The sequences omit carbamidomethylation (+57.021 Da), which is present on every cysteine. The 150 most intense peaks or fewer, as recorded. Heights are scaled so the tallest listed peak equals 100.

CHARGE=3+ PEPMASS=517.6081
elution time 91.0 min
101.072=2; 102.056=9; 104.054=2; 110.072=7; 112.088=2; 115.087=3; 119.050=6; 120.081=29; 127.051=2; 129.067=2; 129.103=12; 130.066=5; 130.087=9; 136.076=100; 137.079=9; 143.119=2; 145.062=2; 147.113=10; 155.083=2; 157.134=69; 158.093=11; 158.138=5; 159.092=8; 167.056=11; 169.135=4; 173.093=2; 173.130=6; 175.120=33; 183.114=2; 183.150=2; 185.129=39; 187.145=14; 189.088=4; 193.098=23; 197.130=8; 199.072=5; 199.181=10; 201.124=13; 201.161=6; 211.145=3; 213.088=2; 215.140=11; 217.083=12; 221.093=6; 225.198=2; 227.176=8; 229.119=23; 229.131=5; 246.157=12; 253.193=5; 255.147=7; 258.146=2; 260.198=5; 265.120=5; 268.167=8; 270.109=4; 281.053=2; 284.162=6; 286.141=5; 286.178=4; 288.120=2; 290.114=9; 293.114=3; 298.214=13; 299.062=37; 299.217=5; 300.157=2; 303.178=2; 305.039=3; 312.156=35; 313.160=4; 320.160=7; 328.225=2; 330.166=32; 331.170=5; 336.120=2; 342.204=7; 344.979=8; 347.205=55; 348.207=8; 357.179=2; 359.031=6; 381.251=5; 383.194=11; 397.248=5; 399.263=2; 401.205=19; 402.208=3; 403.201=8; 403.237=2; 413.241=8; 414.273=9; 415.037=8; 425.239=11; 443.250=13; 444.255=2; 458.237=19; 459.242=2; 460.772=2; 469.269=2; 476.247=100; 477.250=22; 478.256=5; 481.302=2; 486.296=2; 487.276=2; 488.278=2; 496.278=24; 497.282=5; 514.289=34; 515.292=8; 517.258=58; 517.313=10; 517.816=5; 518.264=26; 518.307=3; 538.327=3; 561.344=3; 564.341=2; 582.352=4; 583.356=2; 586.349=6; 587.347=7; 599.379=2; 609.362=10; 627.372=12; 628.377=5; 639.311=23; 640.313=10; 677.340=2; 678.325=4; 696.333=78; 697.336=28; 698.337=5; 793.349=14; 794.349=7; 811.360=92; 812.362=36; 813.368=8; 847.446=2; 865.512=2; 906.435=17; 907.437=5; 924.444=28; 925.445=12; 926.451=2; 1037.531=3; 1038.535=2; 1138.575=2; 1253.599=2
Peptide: ALIDTLLDGYETAR 99%
Monoisotopic mass: 1549.7988 Da
Backbone bonds with an ion: 12 of 13
Protein: Protein C1orf43 (C1orf43, Q9BWL3)
Location: 152-165
Organism: Homo sapiens
Precursor neutral mass: 1549.802 Da
Residues the ladder does not order: A1-L2
Ion assignments: 175.12 (y1); 246.16 (y2); 347.21 (y3); 476.25 (y4); 639.31 (y5); 320.16 (y5++); 696.33 (y6); 811.36 (y7); 924.44 (y8); 1037.53 (y9); 1138.58 (y10); 1253.60 (y11); 185.13 (b2); 298.21 (b3); 413.24 (b4); 514.29 (b5); 627.37 (b6); 158.09 (y1-NH3); 229.13 (y2-NH3); 458.24 (y4-H2O); 678.33 (y6-H2O); 793.35 (y7-H2O); 906.44 (y8-H2O); 496.28 (b5-H2O); 609.36 (b6-H2O); 157.13 (a2); 486.30 (a5); 599.38 (a6); 155.08 (internal TA-H2O); 173.09 (internal TA); 187.15 (internal TL-CO); 189.09 (internal DT-CO); 193.10 (internal GY-CO); 197.13 (internal TL-H2O); 199.07 (internal DT-H2O); 199.18 (internal LI-CO); 201.12 (internal ID-CO); 215.14 (internal TL); 217.08 (internal DT); 221.09 (internal GY); 227.18 (internal LI); 229.12 (internal ID); 265.12 (internal YE-CO); 286.14 (internal LDG); 293.11 (internal YE); 312.16 (internal IDT-H2O); 328.23 (internal TLL); 330.17 (internal IDT); 336.12 (internal DGY); 342.20 (internal LID); 443.25 (internal LIDT); 102.06 (E immonium); 112.09 (R-NH3 immonium); 136.08 (Y immonium); 137.08 (Y immonium isotope); 158.14 (a2 isotope); 299.22 (b3 isotope); 313.16 (internal IDT-H2O isotope); 331.17 (internal IDT isotope); 348.21 (y3 isotope); 444.26 (internal LIDT isotope); 459.24 (y4-H2O isotope); 477.25 (y4 isotope); 478.26 (y4 2nd isotope); 497.28 (b5-H2O isotope); 515.29 (b5 isotope); 628.38 (b6 isotope); 640.31 (y5 isotope); 697.34 (y6 isotope); 698.34 (y6 2nd isotope); 794.35 (y7-H2O isotope); 812.36 (y7 isotope); 813.37 (y7 2nd isotope); 907.44 (y8-H2O isotope); 925.45 (y8 isotope); 926.45 (y8 2nd isotope); 1038.54 (y9 isotope)

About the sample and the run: The biological material was derived from Homo sapiens. The sample was digested using trypsin. Precursors were fragmented using HCD.